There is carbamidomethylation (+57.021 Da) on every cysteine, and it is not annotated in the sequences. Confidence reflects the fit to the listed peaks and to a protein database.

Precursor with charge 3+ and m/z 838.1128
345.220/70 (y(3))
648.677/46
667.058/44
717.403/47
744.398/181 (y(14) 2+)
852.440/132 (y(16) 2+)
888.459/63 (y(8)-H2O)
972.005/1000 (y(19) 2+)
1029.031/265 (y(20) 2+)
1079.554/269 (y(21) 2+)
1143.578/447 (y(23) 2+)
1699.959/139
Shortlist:
- IIGATNPAASEPGTIRGDFAIDIGR (fairly high, 90%)
Calculated monoisotopic mass: 2511.3082 Da; Precursor mass error: +3.3 ppm; Cleavages seen: 7 of 24; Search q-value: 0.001; Observed mass: 2511.317 Da; Order not shown by the fragments: G3-A4, P7-A9, S10-E11, P12-D22, I23-R25

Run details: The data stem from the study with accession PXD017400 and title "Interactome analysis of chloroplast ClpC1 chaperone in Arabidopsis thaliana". The sample comes from Arabidopsis thaliana. Experimental condition: material: rosette leaf, StrepTactin affinity eluate. Digested with trypsin. Instrument used: Q Exactive.